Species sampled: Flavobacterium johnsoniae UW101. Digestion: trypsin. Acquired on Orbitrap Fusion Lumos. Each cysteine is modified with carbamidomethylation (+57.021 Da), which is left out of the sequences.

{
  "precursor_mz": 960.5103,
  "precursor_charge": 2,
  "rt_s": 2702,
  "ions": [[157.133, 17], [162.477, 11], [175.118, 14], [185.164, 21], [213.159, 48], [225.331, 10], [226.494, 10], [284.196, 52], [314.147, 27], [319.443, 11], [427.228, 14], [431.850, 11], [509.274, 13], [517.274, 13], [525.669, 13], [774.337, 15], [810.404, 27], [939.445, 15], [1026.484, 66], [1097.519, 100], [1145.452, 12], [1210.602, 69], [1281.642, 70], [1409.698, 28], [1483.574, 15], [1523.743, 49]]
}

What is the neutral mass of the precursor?
1919.006 Da, i.e. (m/z − 1.00728) × 2.

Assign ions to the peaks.
175.118 y1 | 810.404 y8 | 939.445 y9 | 1026.484 y10 | 1097.519 y11 | 1210.602 y12 | 1281.642 y13 | 1409.698 y14 | 1523.743 y15 | 213.159 b2 | 284.196 b3 | 185.164 a2 | 314.147 internal NQA | 427.228 internal AINQ

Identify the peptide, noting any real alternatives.
VLAINQALASEAFSTAGTR 99%

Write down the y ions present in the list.
y1, y8, y9, y10, y11, y12, y13, y14 and y15.